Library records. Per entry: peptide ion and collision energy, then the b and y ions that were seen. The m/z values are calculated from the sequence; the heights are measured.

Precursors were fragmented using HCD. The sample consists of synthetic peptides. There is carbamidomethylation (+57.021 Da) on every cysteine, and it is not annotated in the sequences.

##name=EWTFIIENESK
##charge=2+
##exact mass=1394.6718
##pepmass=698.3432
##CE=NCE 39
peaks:
'147.113' '631' "y1"
'234.145' '873' "y2"
'316.129' '231' "b2"
'363.187' '242' "y3"
'417.177' '179' "b3"
'477.230' '852' "y4"
'606.273' '820' "y5"
'719.357' '999' "y6"
'832.441' '484' "y7"
'979.509' '231' "y8"
'1080.557' '116' "y9"
END

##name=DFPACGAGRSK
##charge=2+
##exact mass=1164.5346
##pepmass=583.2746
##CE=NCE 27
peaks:
'263.103' '40' "b2"
'360.155' '20' "b3"
'368.182' '20' "y7++"
'447.267' '20' "y4"
'452.227' '999' "y9++"
'525.761' '150' "y10++"
'575.326' '70' "y6"
'735.357' '70' "y7"
'806.394' '50' "y8"
'903.447' '120' "y9"
END

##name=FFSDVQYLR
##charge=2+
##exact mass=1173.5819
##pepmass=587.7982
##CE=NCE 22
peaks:
'175.119' '40' "y1"
'288.203' '30' "y2"
'295.144' '320' "b2"
'382.176' '50' "b3"
'440.730' '20' "y7++"
'451.266' '80' "y3"
'497.203' '40' "b4"
'514.264' '80' "y8++"
'579.325' '200' "y4"
'596.271' '50' "b5"
'678.393' '100' "y5"
'724.330' '10' "b6"
'793.420' '120' "y6"
'880.452' '999' "y7"
'887.393' '10' "b7"
'1000.477' '10' "b8"
'1027.521' '90' "y8"
END

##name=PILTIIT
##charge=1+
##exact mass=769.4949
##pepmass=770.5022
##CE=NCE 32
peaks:
'211.144' '931' "b2"
'233.150' '150' "y2"
'324.228' '862' "b3"
'425.276' '999' "b4"
'538.360' '465' "b5"
'651.444' '110' "b6"
END

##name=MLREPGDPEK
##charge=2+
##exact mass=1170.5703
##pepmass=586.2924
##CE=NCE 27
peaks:
'147.113' '190' "y1"
'276.155' '30' "y2"
'373.208' '809' "y3"
'488.235' '10' "y4"
'520.772' '20' "y9++"
'530.276' '50' "b4"
'642.309' '40' "y6"
'684.350' '20' "b6"
'771.352' '20' "y7"
'799.377' '999' "b7"
'896.429' '20' "b8"
'1025.472' '100' "b9"
END

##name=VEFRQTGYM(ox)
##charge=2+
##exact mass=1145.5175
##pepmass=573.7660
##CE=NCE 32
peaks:
'166.053' '999' "y1"
'229.118' '290' "b2"
'329.117' '240' "y2"
'386.138' '50' "y3"
'532.288' '130' "b4"
'660.346' '70' "b5"
'761.394' '110' "b6"
'771.345' '100' "y6"
'818.416' '420' "b7"
'918.414' '460' "y7"
'981.479' '509' "b8"
'1047.456' '190' "y8"
END

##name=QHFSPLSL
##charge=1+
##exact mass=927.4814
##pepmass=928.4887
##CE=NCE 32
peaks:
'219.134' '78' "y2"
'266.125' '921' "b2"
'332.218' '39' "y3"
'413.193' '999' "b3"
'429.271' '675' "y4"
'500.225' '415' "b4"
'516.303' '285' "y5"
'663.371' '39' "y6"
'710.362' '117' "b6"
'797.394' '156' "b7"
'800.430' '143' "y7"
END

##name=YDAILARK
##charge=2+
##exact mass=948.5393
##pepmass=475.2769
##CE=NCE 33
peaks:
'147.113' '90' "y1"
'244.171' '20' "y4++"
'279.098' '859' "b2"
'300.713' '70' "y5++"
'303.214' '20' "y2"
'336.232' '160' "y6++"
'350.135' '450' "b3"
'374.251' '240' "y3"
'393.745' '100' "y7++"
'463.219' '30' "b4"
'487.335' '999' "y4"
'600.419' '450' "y5"
'671.456' '869' "y6"
'786.483' '679' "y7"
END

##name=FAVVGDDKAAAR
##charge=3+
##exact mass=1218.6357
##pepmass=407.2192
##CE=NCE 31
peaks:
'175.119' '120' "y1"
'219.113' '609' "b2"
'246.156' '50' "y2"
'258.666' '100' "y5++"
'316.180' '310' "y6++"
'317.193' '180' "y3"
'318.181' '90' "b3"
'373.693' '120' "y7++"
'388.230' '440' "y4"
'402.204' '869' "y8++"
'451.738' '999' "y9++"
'452.232' '410' "b9++"
'501.272' '320' "y10++"
'516.325' '170' "y5"
'536.791' '180' "y11++"
'631.352' '110' "y6"
'746.379' '70' "y7"
'803.401' '539' "y8"
'902.469' '160' "y9"
END

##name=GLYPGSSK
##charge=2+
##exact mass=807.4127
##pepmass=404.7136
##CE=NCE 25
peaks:
'171.113' '130' "b2"
'234.145' '20' "y2"
'238.129' '90' "y5++"
'319.661' '270' "y6++"
'321.177' '20' "y3"
'334.176' '50' "b3"
'378.198' '70' "y4"
'475.251' '999' "y5"
'638.314' '569' "y6"
END

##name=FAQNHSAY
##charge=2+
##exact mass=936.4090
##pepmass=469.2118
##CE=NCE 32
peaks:
'182.081' '999' "y1"
'219.113' '380' "b2"
'253.118' '100' "y2"
'296.130' '60' "y5++"
'360.159' '50' "y6++"
'477.209' '300' "y4"
'591.252' '360' "y5"
'598.273' '80' "b5"
'719.311' '210' "y6"
'756.342' '90' "b7"
'790.348' '589' "y7"
END

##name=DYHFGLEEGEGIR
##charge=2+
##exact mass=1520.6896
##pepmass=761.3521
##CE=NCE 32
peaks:
'175.119' '130' "y1"
'288.203' '10' "y2"
'345.224' '150' "y3"
'416.156' '999' "b3"
'474.267' '10' "y4"
'531.289' '160' "y5"
'553.777' '10' "y10++"
'563.225' '120' "b4"
'620.246' '90' "b5"
'622.307' '649' "y11++"
'660.331' '140' "y6"
'703.839' '100' "y12++"
'733.330' '50' "b6"
'789.374' '190' "y7"
'862.373' '30' "b7"
'902.458' '120' "y8"
'959.479' '919' "y9"
'1106.548' '779' "y10"
'1243.607' '40' "y11"
END

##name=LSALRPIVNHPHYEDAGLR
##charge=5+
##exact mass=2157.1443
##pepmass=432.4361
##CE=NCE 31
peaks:
'144.605' '20' "y2++"
'173.116' '20' "y3++"
'175.119' '519' "y1"
'201.123' '150' "b2"
'208.634' '30' "y4++"
'271.176' '50' "b5++"
'288.203' '190' "y2"
'319.703' '30' "b6++"
'345.224' '999' "y3"
'416.262' '919' "y4"
'480.730' '290' "y8++"
'529.257' '490' "y9++"
'531.289' '649' "y5"
'581.637' '30' "b15+++"
'591.976' '80' "y15+++"
'629.671' '340' "y16+++"
'638.398' '260' "b6"
'653.350' '140' "y17+++"
'654.808' '50' "y11++"
'660.331' '300' "y6"
'668.386' '40' "b12++"
'704.342' '60' "y12++"
'751.482' '20' "b7"
'809.410' '60' "y14++"
'823.394' '370' "y7"
'871.952' '20' "b15++"
'960.453' '120' "y8"
'964.594' '30' "b9"
'1057.506' '230' "y9"
END